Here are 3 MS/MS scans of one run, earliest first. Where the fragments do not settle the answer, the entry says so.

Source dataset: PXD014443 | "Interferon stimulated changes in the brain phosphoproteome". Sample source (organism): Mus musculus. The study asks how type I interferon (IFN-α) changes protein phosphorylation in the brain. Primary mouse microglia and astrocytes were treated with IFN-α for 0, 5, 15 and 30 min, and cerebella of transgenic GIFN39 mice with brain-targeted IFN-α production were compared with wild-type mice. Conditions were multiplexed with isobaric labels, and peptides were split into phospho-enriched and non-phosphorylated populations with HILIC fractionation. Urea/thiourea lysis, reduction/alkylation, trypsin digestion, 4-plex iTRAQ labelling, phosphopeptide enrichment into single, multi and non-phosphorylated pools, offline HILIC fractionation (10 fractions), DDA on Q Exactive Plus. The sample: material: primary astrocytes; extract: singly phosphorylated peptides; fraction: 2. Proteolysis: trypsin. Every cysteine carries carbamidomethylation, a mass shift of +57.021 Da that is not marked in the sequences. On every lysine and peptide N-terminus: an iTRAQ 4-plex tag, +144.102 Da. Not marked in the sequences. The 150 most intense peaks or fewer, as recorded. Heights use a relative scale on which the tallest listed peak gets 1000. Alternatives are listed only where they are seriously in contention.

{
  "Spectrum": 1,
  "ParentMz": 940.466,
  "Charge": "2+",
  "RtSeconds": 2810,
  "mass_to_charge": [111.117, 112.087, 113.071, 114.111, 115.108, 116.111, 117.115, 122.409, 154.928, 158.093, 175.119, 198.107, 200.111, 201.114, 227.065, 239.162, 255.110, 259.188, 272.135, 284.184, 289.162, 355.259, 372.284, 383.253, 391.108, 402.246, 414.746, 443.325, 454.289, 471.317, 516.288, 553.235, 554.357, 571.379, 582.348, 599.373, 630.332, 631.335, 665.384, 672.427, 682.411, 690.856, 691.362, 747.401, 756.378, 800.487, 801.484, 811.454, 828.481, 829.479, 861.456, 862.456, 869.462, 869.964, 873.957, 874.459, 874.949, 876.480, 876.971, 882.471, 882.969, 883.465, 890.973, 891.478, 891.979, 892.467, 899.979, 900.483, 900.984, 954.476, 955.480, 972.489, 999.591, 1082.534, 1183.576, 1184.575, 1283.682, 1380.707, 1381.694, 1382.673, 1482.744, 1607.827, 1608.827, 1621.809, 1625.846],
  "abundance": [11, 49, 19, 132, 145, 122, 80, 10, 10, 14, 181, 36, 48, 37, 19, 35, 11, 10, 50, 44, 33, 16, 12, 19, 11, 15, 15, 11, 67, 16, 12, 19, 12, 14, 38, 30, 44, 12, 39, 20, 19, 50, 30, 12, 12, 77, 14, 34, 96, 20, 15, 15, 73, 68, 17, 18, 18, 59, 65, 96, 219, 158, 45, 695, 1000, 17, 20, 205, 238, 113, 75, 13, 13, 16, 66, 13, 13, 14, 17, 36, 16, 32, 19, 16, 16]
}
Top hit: RVAQTQPTGS[Phospho]NNINR
Estimated probability: 85%
Could also be: RVAQTQPT[Phospho]GSNNINR - 15%
Ion assignments for the leading candidate: 891.98 = prec-H3PO4++ iso1, 891.48 = prec-H3PO4++, 175.12 = y1, 115.11 = reporter ion, 114.11 = reporter ion, 116.11 = reporter ion, 954.48 = y9-H3PO4, 828.48 = b6, 117.12 = reporter ion, 800.49 = a6, 955.48 = y9-H3PO4 iso1, 454.29 = b3-NH3, 1183.58 = y11-H3PO4, 690.86 = b12-H3PO4++, 272.14 = y2-NH3, 112.09 = imm. R-NH3, 630.33 = y5, 582.35 = b4-NH3, 1382.67 = y13-H3PO4, 811.45 = b6-NH3, 289.16 = y2, 1607.83 = b14-H3PO4, 691.36 = b12-H3PO4++ iso1, 599.37 = b4, 829.48 = b6 iso1, 682.41 = b5-H2O, 383.25 = b2-NH3, 1608.83 = b14-H3PO4 iso1, 471.32 = b3, 1082.53 = y10-H3PO4, 402.25 = y3, 571.38 = a4, 1380.71 = b12-H3PO4, 801.48 = a6 iso1, 158.09 = y1-NH3, 1184.58 = y11-H3PO4 iso1, 516.29 = y4, 747.40 = b13-H3PO4++, 756.38 = y7-H3PO4, 372.28 = a2, 631.34 = y5 iso1, 443.33 = a3

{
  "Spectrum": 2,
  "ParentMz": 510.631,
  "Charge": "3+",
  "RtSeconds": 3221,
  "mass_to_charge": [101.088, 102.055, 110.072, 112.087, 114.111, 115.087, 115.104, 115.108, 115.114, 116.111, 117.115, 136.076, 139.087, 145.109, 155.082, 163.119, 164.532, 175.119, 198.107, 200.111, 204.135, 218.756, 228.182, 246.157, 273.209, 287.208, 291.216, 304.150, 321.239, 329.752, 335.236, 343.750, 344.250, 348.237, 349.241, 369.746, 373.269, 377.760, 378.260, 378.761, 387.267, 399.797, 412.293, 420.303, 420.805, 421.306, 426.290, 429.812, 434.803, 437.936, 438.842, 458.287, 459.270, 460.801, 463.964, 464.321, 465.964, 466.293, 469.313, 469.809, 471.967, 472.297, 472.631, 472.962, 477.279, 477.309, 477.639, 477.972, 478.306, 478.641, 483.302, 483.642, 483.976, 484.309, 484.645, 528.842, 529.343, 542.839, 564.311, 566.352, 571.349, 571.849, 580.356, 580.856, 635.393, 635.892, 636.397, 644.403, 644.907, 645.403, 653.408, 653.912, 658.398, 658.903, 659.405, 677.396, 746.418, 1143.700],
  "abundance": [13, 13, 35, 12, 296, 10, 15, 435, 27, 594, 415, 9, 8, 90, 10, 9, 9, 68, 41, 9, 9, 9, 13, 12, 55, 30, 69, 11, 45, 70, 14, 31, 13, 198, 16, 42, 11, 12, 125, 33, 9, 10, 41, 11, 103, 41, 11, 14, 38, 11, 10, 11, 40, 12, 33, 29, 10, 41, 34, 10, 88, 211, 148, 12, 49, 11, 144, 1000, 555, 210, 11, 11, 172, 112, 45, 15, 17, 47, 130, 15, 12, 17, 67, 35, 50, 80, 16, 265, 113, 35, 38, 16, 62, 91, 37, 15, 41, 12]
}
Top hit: RKLS[Phospho]LSEGK
Estimated probability: 99%
Ion assignments: 477.97 = prec-H3PO4+++, 116.11 = reporter ion, 478.31 = prec-H3PO4+++ iso1, 115.11 = reporter ion, 117.12 = reporter ion, 114.11 = reporter ion, 478.64 = prec-H3PO4+++ iso2, 348.24 = y2, 564.31 = y4, 378.26 = b4-H3PO4++, 145.11 = cleaved tag, 291.22 = y1, 477.28 = y3, 542.84 = b7-H3PO4++, 746.42 = y6-H3PO4, 459.27 = y3-H2O, 434.80 = b5-H3PO4++, 378.76 = b4-H3PO4++ iso1, 343.75 = b3++, 287.21 = b2++, 115.11 = reporter ion, 349.24 = y2 iso1, 566.35 = y8-H3PO4++, 677.40 = y5, 115.10 = reporter ion, 335.24 = b3-NH3++, 344.25 = b3++ iso1, 102.06 = imm. E, 112.09 = imm. R-NH3, 571.35 = b8-H3PO4++

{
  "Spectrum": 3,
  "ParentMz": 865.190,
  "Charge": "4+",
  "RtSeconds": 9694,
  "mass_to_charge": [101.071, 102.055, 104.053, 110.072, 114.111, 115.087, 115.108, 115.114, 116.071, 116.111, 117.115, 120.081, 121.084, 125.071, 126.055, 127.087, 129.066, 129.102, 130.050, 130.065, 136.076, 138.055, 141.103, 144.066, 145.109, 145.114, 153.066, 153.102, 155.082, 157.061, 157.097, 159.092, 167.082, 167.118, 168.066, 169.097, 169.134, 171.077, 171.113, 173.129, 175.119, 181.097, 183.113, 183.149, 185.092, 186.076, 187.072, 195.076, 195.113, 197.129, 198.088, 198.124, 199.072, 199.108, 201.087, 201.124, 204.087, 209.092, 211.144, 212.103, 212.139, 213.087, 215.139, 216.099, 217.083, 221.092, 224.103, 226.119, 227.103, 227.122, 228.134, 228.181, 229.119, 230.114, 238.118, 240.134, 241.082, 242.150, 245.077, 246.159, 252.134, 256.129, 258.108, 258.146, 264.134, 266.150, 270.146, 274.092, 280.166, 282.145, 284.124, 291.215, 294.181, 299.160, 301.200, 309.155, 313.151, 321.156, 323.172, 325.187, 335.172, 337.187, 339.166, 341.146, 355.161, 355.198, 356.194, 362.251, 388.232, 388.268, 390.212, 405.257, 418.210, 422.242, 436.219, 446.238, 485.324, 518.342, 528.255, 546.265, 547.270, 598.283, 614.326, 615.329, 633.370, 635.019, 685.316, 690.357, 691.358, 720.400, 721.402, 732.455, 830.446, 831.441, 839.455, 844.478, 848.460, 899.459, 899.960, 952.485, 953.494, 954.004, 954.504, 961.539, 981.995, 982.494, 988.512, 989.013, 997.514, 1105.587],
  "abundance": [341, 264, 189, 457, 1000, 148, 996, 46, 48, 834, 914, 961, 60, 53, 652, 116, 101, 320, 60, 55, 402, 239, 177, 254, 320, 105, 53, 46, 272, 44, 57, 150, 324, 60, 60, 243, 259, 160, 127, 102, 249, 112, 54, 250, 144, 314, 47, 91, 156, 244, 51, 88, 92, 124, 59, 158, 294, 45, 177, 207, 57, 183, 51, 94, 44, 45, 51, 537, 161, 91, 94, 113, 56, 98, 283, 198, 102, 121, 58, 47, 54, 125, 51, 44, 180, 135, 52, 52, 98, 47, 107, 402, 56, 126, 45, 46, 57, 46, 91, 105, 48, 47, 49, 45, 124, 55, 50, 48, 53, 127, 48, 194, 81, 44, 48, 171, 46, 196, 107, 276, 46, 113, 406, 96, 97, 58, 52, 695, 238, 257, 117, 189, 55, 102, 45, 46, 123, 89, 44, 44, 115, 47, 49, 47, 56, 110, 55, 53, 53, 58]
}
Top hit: TGSSS[Phospho]PPGGLSKPGSQLDSMLGSLQSDLNK
Estimated probability: 55%
Could also be: TGSS[Phospho]SPPGGLSKPGSQLDSMLGSLQSDLNK - 20%; TGS[Phospho]SSPPGGLSKPGSQLDSMLGSLQSDLNK - 10%; other - 15%
Ion assignments for the leading candidate: 114.11 = reporter ion, 115.11 = reporter ion, 117.12 = reporter ion, 116.11 = reporter ion, 291.22 = y1, 101.07 = imm. Q, 145.11 = cleaved tag, 546.27 = b5-H3PO4, 720.40 = y5, 518.34 = y3, 405.26 = y2, 104.05 = imm. M, 848.46 = y6, 721.40 = y5 iso1, 831.44 = y6-NH3, 633.37 = y4, 1105.59 = y9, 830.45 = y6-H2O, 388.23 = y2-NH3, 390.21 = b3, 246.16 = b1, 961.54 = y7, 115.11 = reporter ion, 547.27 = b5-H3PO4 iso1